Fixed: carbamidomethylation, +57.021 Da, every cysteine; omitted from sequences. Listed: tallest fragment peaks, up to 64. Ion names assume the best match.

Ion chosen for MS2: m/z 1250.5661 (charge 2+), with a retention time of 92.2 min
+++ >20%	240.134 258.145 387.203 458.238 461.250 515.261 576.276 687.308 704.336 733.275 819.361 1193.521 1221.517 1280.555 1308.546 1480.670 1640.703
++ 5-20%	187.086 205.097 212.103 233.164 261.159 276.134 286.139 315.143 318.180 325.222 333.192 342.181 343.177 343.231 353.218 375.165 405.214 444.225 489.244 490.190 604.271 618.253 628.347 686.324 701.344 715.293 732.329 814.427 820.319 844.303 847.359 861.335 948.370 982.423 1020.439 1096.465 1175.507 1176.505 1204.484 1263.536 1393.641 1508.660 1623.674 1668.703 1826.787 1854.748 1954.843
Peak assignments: none
Shortlist: no reliable match

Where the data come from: Derived from Ovis aries. Experimental condition: strain: hair sheep. Cleaved with trypsin. Instrument of acquisition: Q Exactive Plus.